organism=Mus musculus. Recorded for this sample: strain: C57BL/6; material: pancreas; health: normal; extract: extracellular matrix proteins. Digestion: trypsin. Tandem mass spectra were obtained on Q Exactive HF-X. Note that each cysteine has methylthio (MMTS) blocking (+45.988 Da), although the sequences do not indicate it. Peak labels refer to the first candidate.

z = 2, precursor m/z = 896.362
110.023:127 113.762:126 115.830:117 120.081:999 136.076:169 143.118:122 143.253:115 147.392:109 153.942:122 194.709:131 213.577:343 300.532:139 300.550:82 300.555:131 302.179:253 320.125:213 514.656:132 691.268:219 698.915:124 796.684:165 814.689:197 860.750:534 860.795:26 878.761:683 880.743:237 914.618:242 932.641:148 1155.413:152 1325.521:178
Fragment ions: imm(F) 120.081; imm(Y) 136.076; b3 320.125; y5 691.268; y9 1155.413; y11 1325.521
Leading candidate: DGFFGLDYADYFGCR
Confidence: 0.90
Other contenders: none
PTMs: only the fixed ones
Intensity explained: 30%
Cleavages seen: 4 of 14
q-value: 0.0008
Protein's organism: Mus musculus
Order not shown by the fragments: D1-F3, G5-L6, D7-D10, Y11-R15